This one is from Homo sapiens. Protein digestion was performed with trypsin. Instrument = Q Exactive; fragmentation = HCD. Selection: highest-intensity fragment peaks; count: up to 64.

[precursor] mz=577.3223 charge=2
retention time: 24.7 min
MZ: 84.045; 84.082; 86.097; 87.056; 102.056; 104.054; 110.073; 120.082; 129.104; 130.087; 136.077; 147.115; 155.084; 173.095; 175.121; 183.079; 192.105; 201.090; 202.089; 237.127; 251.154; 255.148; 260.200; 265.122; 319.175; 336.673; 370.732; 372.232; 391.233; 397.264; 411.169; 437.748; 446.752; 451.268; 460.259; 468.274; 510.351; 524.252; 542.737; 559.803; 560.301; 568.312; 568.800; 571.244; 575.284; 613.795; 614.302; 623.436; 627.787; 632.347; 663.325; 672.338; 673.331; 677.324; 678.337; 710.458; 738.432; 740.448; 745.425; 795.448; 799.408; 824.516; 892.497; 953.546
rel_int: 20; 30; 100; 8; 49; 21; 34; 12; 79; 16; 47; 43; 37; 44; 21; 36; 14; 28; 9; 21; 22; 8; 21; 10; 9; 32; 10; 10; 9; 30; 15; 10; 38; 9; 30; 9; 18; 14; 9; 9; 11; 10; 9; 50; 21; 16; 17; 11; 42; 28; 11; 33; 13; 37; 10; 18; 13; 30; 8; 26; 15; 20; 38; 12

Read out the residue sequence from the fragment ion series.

Given a precursor m/z of 577.3223 and a charge of 2+, the neutral mass equals 1152.630 Da.

Series: y; read from: C-terminus; start: water plus a proton (19.018):
y1 147.115: +128.097 = K
y2 260.200: +113.085 = L/I
y3 397.264: +137.064 = H
y4 510.351: +113.087 = L/I
y5 623.436: +113.085 = L/I
y6 710.458: +87.022 = S
y7 824.516: +114.058 = N
y8 953.546: +129.030 = E
What is left from the last y ion to MH+: 200.09 = tentatively A + E, order unknown

These steps get as far as [200.09]ENSLLHLK, leaving the gaps open. L stands for leucine or isoleucine, which have the same mass.

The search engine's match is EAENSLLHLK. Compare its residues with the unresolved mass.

200.09: EA, 200.080 by calculation
Calculated mass 1152.614 Da; observed 1152.630 Da.

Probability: 99%
Ion assignments: 86.097 is immonium L/I, 129.104 is y(1)-H2O, 102.056 is a(1), 173.095 is a(2), 147.115 is y(1), 183.079 is b(2)-H2O, 110.073 is immonium H, 397.264 is y(3), 84.082 is immonium K-NH3, 201.090 is b(2), 260.200 is y(2), 824.516 is y(7), 84.045 is immonium E-H2O, 710.458 is y(6), 510.351 is y(4), 130.087 is y(1)-NH3, 953.546 is y(8), 623.436 is y(5), 568.312 is p-H2O^2+, 468.274 is y(8)-H2O^2+, 568.800 is p-NH3^2+, 87.056 is immonium N